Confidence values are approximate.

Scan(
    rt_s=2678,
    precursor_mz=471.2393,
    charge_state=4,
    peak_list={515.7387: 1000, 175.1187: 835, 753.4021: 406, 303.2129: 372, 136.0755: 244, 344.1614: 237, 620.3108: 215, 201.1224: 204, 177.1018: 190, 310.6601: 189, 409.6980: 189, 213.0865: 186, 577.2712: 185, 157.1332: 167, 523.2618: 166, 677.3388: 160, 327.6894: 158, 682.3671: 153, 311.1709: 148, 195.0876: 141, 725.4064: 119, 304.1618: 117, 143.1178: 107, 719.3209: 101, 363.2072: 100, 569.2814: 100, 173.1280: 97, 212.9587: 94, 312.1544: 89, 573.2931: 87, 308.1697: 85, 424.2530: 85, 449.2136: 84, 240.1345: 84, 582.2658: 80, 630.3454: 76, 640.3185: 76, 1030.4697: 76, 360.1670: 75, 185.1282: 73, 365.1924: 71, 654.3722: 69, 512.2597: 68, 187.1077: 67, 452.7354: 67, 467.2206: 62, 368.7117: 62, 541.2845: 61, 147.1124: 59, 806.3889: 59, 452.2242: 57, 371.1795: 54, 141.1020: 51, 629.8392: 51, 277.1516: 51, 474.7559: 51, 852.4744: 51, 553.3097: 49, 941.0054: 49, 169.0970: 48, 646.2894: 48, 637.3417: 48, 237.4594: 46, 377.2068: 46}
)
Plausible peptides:
* ALRDPALDSLAYEYER, 90%
Modifications: none
Elemental formula: C83H128N22O28
Calculated mass: 1880.9268 Da
Mass error: +0.7 ppm
Backbone bonds with an ion: 6 of 15
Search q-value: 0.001
From protein: Tumor necrosis factor receptor type 1-associated DEATH domain protein (TRADD, Q2KI74)
Protein positions: 243-258
Taxon: Bos taurus
Precursor neutral mass: 1880.928 Da
Fragment ions:
m/z 136.0755: imm. Y
m/z 157.1332: a2
m/z 175.1187: y1
m/z 185.1282: b2
m/z 304.1618: y2
m/z 449.2136: y3-H2O
m/z 467.2206: y3
m/z 515.7387: y8²⁺
m/z 553.3097: b5
m/z 852.4744: b8
m/z 1030.4697: y8
Apparently also in the isolation window: ALPAAAIEGPAYNR/3 at m/z 471.92, with b5 424.2530, y3 452.2242, y4 523.2618, y5 620.3108, y6 677.3388

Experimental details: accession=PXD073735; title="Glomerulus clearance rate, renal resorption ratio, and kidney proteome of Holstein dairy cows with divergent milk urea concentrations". Origin (species): Bos taurus. Sample conditions: strain: German Holstein; material: kidney cortex and medulla; medium: total mixed ration, 15% crude protein. Proteolytic enzyme: trypsin. For these measurements the instrument was Q Exactive HF.